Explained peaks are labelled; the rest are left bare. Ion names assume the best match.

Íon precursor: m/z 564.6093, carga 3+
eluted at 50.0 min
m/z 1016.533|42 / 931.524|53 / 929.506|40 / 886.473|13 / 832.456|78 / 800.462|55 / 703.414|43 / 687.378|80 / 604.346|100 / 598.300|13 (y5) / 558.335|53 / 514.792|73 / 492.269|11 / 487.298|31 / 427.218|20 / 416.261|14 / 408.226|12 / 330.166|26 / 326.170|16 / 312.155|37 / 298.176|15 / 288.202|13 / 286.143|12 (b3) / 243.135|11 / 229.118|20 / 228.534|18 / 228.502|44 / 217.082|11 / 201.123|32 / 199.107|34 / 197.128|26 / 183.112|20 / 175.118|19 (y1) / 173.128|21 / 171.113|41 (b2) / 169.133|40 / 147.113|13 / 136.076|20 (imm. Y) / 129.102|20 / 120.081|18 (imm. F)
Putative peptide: LGDVYVNDAFGTAH[+57.0215]R
Probability: 25%
Runners-up: another sequence or form, probability 75%

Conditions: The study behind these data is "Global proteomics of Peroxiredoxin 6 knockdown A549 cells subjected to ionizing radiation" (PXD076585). The sample comes from Homo sapiens. Conditions of this sample: strain: A549; material: cells. The digesting enzyme was trypsin. Data were collected with HCD fragmentation on Orbitrap Exploris 480.